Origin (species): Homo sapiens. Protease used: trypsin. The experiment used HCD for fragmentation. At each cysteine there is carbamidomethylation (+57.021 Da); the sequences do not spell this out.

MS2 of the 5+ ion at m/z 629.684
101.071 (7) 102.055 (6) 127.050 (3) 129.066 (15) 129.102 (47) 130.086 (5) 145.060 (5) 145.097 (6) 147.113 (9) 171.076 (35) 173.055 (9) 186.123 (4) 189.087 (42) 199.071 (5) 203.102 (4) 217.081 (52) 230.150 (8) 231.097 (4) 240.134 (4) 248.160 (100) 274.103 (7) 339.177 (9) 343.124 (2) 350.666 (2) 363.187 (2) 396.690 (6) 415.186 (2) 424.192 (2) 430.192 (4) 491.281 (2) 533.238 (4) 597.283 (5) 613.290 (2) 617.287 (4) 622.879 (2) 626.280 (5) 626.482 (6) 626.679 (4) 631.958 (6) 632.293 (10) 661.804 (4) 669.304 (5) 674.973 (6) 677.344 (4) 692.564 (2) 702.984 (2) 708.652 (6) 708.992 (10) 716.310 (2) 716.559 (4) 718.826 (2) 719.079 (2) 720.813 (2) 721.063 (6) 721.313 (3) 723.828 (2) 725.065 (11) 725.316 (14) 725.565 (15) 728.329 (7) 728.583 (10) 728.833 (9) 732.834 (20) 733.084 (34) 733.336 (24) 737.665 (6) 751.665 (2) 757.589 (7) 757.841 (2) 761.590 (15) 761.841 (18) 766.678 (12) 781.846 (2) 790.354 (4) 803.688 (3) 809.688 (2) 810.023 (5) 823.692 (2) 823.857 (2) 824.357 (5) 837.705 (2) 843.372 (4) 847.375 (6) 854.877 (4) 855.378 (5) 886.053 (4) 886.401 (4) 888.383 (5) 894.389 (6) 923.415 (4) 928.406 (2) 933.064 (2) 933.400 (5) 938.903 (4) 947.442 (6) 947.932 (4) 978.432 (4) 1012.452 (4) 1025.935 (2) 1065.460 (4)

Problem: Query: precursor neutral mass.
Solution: The m/z less the proton mass (1.00728), all multiplied by 5, is 3143.384 Da.

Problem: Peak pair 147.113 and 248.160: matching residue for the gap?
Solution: The two peaks differ by 101.047; this matches threonine (T), residue mass 101.048.

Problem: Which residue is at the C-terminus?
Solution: Lysine (K).

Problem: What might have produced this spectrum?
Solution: TDGSQKTESSTEGKEQEEKSGEDGEKDTK 99%

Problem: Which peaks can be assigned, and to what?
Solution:
147.11 → y1
248.16 → y2
363.19 → y3
491.28 → y4
677.34 → y6
339.18 → y6++
396.69 → y7++
978.43 → y9
1065.46 → y10
533.24 → y10++
597.28 → y11++
661.80 → y12++
790.35 → y14++
854.88 → y15++
947.44 → y17++
631.96 → y17+++
674.97 → y18+++
708.65 → y19+++
737.67 → y20+++
766.68 → y21+++
809.69 → y22+++
843.37 → y23+++
217.08 → b2
274.10 → b3
617.29 → b6
847.38 → b8
424.19 → b8++
718.83 → b14++
129.10 → y1-H2O
130.09 → y1-NH3
230.15 → y2-H2O
781.85 → y14-NH3++
199.07 → b2-H2O
343.12 → b4-H2O
350.67 → b7-H2O++
415.19 → b8-H2O++
189.09 → a2
127.05 → internal GS-H2O
145.06 → internal GS
173.06 → internal DG
186.12 → internal GK
203.10 → internal TE-CO
231.10 → internal TE
430.19 → internal DGEK
101.07 → immonium Q
102.06 → immonium E
632.29 → y17+++ iso1
708.99 → y19+++ iso1
810.02 → y22+++ iso1
855.38 → y15++ iso1